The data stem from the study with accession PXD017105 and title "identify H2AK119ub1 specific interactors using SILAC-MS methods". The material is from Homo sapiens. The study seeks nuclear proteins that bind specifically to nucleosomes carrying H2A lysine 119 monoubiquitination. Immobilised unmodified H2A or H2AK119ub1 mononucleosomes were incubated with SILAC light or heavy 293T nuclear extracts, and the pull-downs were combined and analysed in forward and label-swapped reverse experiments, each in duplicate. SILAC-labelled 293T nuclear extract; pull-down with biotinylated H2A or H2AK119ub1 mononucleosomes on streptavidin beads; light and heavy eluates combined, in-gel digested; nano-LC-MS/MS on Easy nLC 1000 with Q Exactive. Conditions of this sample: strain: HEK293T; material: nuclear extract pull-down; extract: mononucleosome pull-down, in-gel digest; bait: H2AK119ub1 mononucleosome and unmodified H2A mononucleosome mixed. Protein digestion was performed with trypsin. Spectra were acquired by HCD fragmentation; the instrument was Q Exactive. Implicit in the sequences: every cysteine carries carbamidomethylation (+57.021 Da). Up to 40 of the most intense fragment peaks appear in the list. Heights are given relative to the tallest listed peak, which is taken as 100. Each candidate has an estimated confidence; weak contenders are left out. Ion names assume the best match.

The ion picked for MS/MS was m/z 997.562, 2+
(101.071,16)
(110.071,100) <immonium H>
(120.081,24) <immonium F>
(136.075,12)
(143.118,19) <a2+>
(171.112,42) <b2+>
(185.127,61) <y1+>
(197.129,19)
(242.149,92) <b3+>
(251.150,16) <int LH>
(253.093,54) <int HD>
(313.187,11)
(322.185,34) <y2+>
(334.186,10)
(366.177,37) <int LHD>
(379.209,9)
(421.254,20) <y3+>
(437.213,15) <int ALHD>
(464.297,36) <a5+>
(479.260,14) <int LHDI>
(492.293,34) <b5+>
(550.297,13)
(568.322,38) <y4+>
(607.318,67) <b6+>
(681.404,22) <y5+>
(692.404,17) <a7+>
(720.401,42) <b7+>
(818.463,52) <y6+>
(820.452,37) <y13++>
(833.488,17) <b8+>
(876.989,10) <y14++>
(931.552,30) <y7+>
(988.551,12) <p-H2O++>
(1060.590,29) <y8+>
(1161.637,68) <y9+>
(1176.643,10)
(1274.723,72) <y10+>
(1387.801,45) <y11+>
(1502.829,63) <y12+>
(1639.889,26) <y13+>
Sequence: GLALHDILTEIHLFVHR(+10) [0.99]
Elemental formula: C86[13C]6H146N22[15N]4O23; Explained intensity: 93%; Cleavages seen: 15 of 16; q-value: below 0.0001; From protein: Replication factor C subunit 5 (RFC5, P40937); Position in protein: 274-290; Species: Homo sapiens; Neutral mass: 1993.109 Da; Order taken from the database: G1-L2